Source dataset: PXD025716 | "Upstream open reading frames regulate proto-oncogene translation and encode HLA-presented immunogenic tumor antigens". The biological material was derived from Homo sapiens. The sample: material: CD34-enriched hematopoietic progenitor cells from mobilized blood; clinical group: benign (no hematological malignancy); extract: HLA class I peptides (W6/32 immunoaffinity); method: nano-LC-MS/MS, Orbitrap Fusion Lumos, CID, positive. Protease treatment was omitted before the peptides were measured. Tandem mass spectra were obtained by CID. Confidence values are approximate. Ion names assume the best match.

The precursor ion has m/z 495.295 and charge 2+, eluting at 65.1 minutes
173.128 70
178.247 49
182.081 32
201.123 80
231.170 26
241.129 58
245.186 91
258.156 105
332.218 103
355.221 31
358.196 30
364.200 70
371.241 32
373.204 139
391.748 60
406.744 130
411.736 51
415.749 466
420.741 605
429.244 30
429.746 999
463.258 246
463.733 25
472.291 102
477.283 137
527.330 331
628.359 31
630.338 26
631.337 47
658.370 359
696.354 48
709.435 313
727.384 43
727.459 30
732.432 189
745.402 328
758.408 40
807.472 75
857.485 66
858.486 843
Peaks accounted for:
245.186,y2
332.218,y3
463.258,y4
732.432,y7
258.156,b2
371.241,b3
527.330,b5
658.370,b6
745.402,b7
373.204,b7(2+)
858.486,b8
429.746,b8(2+)
241.129,b2-NH3
364.200,b7-H2O(2+)
420.741,b8-H2O(2+)
173.128,internal-SL-CO
201.123,internal-SL
Rank 1: TRIGVMSLI
Confidence: almost certain, 99%
Alternatives: nothing close
Chemical formula: C43H80N12O12S | Calculated monoisotopic mass: 988.5739 Da | Share of listed intensity explained: 71% | Bonds covered: 6 of 8 | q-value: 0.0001 | Protein match: Chromodomain-helicase-DNA-binding protein 4 (CHD4, Q14839) | Protein's organism: Homo sapiens | Stretches of unproven order: T1-R2, G4-V5